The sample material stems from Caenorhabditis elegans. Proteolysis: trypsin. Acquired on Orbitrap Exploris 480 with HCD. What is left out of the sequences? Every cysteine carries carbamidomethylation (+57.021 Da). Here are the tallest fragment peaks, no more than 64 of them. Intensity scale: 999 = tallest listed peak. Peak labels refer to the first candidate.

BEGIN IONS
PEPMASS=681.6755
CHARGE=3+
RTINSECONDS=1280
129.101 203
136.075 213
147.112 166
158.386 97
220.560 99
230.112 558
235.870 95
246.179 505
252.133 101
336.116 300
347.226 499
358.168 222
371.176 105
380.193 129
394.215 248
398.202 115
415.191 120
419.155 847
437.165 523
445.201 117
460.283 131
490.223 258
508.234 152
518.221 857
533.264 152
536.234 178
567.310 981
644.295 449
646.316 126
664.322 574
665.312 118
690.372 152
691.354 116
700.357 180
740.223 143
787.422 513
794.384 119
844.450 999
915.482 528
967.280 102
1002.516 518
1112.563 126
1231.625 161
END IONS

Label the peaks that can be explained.
y4 460.283, y6 +TE 690.372, y7 +P 787.422, y7^2 394.215, y8 +G 844.450, y9 +A 915.482, y10 +S 1002.516, y12 +TQ 1231.625, y14^2 +PA 700.357, b2 +TQ 230.112, b3 +Q 358.168, b4 +S 445.201, b6 +AQ 644.295, y11-18 1112.563, y14-18^2 691.354, b8-18 794.384, internal QPAT 398.202, internal QQSA 415.191

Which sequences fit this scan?
TQQSAQPATQSAGPTETLAR (confidence 99%)

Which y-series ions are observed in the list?
y4, y6, y7, y8, y9, y10, y12 and y14.

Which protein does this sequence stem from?
Adenylate kinase (let-754, P34346), residues 6 to 25.

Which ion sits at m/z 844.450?
The peak at m/z 844.450 is y8: the last 8 residues (GPTETLAR), charge 1+.

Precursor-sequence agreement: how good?
The error is +0.9 ppm, given a calculated m/z of 681.6749.